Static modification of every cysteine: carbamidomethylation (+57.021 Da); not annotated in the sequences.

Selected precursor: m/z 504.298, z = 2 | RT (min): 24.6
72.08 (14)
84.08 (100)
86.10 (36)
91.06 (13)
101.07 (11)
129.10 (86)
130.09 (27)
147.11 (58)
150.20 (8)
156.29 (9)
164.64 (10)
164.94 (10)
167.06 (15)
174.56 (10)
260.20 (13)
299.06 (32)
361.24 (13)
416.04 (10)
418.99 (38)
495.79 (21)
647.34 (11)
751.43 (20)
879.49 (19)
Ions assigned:
- 147.11: y1
- 260.20: y2
- 361.24: y3
- 751.43: y6
- 879.49: y7
- 647.34: b5
- 129.10: y1-H2O
- 130.09: y1-NH3
- 495.79: parent-NH3++
- 72.08: imm(V)
- 84.08: imm(K-NH3)
- 86.10: imm(L/I)
- 101.07: imm(Q)
Likeliest peptide: KQQYVTIK [confident]
Formula: C46H78N12O13
Share of listed intensity explained: 74%
Bond coverage: 5 of 7
From protein: Probable septum site-determining protein MinC (minC, A0ABM5LZM9)
Species: Bacillus atrophaeus

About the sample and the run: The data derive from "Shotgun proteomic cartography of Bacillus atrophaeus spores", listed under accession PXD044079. Origin (species): Bacillus atrophaeus ATCC 9372. Experimental condition: strain: ATCC 9372; material: spores; extract: SDS-PAGE single band, trypsin digest. Proteins were subjected to digestion with trypsin. Analysis was carried out on Q Exactive HF.